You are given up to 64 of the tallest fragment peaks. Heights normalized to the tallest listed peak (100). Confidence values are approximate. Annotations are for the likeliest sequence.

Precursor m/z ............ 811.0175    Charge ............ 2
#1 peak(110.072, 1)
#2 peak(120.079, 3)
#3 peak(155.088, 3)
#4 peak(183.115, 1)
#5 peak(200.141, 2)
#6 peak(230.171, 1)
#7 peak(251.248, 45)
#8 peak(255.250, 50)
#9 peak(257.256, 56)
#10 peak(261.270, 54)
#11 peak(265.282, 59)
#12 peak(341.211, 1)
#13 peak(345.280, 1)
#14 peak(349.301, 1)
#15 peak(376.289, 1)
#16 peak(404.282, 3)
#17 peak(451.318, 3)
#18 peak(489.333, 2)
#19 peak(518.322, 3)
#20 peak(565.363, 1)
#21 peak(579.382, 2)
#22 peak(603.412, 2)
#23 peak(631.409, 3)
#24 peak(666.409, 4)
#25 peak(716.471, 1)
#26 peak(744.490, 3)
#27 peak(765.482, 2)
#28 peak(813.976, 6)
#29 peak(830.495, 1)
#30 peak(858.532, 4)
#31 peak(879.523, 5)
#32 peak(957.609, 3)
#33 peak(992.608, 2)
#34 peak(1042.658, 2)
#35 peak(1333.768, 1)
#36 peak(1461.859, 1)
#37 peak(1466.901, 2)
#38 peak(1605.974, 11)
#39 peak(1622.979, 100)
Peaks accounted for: 451.318 is y1; 489.333 is b2; 579.382 is y2; 716.471 is b4; 830.495 is b5; 1042.658 is b7
Likeliest peptide: [TMTpro]-LAVQNLVQK[TMTpro] (highly likely, 90%)
Modified residues: a TMTpro tag on the N-terminus and a TMTpro tag on K9; Theoretical neutral mass: 1620.0220 Da; Precursor error: -0.9 ppm; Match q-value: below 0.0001; Measured neutral mass: 1620.020 Da

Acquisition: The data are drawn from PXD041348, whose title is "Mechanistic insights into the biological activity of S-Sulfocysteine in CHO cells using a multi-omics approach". In terms of species, the sample is from Cricetulus griseus. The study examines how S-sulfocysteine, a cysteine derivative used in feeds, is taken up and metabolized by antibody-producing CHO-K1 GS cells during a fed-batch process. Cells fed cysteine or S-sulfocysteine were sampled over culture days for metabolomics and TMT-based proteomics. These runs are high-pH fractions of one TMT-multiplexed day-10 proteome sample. The sample: run type: fraction series; strain: CHO-K1 GS; material: cells; extract: tryptic peptides, high pH reversed-phase fraction; fraction: fraction 4. The sample was digested using trypsin. Instrument: timsTOF Pro.